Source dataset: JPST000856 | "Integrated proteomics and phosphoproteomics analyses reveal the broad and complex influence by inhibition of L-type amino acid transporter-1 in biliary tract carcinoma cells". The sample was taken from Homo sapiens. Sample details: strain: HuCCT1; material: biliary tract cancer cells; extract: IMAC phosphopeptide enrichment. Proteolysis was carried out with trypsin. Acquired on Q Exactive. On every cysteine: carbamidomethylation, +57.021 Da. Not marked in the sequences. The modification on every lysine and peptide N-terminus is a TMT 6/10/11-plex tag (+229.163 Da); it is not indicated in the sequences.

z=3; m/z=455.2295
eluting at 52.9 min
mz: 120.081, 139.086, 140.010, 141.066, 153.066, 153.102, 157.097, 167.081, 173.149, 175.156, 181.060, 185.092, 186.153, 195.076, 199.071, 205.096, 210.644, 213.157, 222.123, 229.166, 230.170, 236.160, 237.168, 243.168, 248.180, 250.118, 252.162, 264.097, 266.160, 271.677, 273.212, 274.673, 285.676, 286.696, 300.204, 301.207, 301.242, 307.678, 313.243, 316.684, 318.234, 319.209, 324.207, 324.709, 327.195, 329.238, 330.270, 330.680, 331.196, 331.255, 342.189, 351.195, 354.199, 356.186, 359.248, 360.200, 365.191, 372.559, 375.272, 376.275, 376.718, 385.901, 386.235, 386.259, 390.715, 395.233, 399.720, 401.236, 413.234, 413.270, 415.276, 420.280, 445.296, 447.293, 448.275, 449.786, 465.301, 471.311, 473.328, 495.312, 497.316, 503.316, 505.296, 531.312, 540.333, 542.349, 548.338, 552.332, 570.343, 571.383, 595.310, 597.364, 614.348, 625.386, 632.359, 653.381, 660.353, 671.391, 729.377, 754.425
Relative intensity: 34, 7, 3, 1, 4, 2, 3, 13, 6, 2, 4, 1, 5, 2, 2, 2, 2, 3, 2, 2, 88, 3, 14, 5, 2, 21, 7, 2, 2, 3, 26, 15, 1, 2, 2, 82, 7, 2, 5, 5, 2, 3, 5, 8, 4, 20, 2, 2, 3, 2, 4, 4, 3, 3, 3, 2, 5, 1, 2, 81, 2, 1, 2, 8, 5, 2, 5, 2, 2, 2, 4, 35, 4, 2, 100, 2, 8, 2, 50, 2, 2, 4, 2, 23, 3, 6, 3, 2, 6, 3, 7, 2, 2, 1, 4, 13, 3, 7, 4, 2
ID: AFM[Oxidation]ES[Phospho]PK
Certainty: near certain
Alternatives: none
Formula: C52[13C]8H97N10[15N]2O19PS
Monoisotopic mass: 1362.6660 Da
Precursor mass error: +0.5 ppm
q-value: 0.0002
From protein: Proliferation marker protein Ki-67 (MKI67, P46013)
Location: 1675-1681
Neutral mass: 1362.667 Da
Order taken from the database: E4-S5
Fragment assignments: y(1) 376.275, y(2) 473.328, y(2)^2 237.168, b(1) 301.207, b(2) 448.275, b(3) 595.310, y(1)-NH3 359.248, y(3)-H3PO4 542.349, y(3)-H3PO4^2 271.677, y(4)-H3PO4 671.391, b(3)-CH4SO 531.312, b(4)-CH4SO 660.353, a(1) 273.212, a(2) 420.280, imm(F) 120.081, whole tag 230.170